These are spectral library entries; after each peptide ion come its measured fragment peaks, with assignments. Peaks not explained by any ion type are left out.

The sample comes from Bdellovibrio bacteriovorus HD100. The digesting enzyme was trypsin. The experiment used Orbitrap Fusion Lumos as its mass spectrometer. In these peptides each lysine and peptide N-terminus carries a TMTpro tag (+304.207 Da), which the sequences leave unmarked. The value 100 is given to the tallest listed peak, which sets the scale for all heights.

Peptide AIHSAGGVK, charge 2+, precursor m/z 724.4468
305.21 25 intact tag
348.26 20 a1
376.25 100 b1
451.32 58 y1
461.34 17 a2
480.28 8 y7^2+
489.34 85 b2
550.39 9 y2
598.40 17 a3
607.41 13 y3
626.40 35 b3
664.43 35 y4
713.43 22 b4
735.47 32 y5
784.46 19 b5
822.50 41 y6
823.50 42 y6 isotope
898.51 17 b7
959.56 37 y7
997.57 9 b8
1072.64 15 y8
Certainty: 99%

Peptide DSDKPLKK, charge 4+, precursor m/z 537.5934
305.21 39 intact tag
420.24 44 b1
451.32 65 y1
509.36 51 y5^3+
527.80 33 b4^2+
547.38 53 y4^2+
576.71 35 y7^3+
622.30 100 b3
1093.76 19 y4
Certainty: 99%

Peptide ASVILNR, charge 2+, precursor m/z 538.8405
175.12 48 y1
272.14 33 y2-NH3
289.16 11 y2
300.19 9 int. SVI
305.21 9 intact tag
376.25 20 b1
385.22 9 y3-NH3
402.25 11 y3
463.28 21 b2
515.33 11 y4
530.33 18 precursor-NH3^2+
534.36 10 a3
544.34 9 b3-H2O
562.35 72 b3
675.44 100 b4
701.43 19 y6
788.52 21 b5
Certainty: 90%
Close rivals: ASVLINR, 10%

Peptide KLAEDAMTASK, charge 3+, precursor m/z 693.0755
305.21 19 intact tag
451.32 100 y1
538.35 27 y2
583.36 78 b5^2+
609.39 30 y3
618.88 49 b6^2+
684.40 34 b7^2+
710.44 35 y4
912.51 25 y6
Certainty: 99%